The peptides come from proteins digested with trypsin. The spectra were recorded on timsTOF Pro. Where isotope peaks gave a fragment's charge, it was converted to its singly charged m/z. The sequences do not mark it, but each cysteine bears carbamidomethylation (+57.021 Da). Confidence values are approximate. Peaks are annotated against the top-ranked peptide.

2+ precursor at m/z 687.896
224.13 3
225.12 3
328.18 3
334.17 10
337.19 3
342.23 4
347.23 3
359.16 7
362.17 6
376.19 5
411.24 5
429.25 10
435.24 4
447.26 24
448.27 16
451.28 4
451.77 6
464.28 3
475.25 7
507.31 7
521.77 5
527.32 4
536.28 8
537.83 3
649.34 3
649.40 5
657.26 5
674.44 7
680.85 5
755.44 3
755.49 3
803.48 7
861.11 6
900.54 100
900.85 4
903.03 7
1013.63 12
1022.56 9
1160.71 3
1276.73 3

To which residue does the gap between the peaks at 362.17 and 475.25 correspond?
The gap is 113.08, which matches leucine or isoleucine (L/I), residue mass 113.08.

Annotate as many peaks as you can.
  347.23 y3+ +LSK
  448.27 y4+ +T
  674.44 y6+ +II
  803.48 y7+ +E
  900.54 y8+ +P
  1013.63 y9+ +L
  507.31 y9++
  1160.71 y10+ +F
  362.17 b3+ +VN[Deamidated]F
  475.25 b4+ +L
  447.26 a4+
  376.19 internal-N[Deamidated]FL

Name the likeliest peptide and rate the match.
1) VN[Deamidated]FLPEIITLSK - firm